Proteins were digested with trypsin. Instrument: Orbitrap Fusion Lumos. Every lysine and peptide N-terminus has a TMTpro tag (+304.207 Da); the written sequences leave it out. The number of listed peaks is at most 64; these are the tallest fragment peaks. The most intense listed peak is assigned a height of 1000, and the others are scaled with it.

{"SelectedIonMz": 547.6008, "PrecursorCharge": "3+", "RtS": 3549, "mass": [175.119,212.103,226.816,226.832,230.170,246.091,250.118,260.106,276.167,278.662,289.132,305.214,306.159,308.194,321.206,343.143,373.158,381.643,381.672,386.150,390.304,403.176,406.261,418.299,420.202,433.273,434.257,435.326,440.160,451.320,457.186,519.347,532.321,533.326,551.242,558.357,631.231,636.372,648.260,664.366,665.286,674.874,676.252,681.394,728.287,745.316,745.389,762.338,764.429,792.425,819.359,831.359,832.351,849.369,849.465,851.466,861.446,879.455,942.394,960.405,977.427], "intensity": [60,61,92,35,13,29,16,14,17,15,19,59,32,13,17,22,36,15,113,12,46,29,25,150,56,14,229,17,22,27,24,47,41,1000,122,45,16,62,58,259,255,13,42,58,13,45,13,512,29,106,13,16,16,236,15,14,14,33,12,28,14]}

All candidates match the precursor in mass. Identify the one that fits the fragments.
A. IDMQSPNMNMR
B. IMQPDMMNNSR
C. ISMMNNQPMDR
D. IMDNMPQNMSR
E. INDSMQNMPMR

Option A, IDMQSPNMNMR.

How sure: 99%
Fragment ions: y1 +R at 175.119 | y2 +M at 306.159 | y3 +N at 420.202 | y4 +M at 551.242 | y5 +N at 665.286 | y6 +P at 762.338 | y6²⁺ at 381.672 | y7 +S at 849.369 | y8 +Q at 977.427 | b1 +I at 418.299 | b2 +D at 533.326 | b3 +M at 664.366 | b4 +Q at 792.425 | b5 +S at 879.455 | y2-NH3 at 289.132 | y3-NH3 at 403.176 | y5-NH3 at 648.260 | y6-NH3 at 745.316 | y6-NH3²⁺ at 373.158 | y7-H2O at 831.359 | y7-NH3 at 832.351 | y8-NH3 at 960.405 | b5-H2O at 861.446 | a1 at 390.304 | a3 at 636.372 | a4 at 764.429 | a5 at 851.466 | internal PN at 212.103 | internal NM at 246.091 | internal MQ at 260.106 | internal PNM at 343.143 | internal PNMN at 457.186 | cleaved tag at 305.214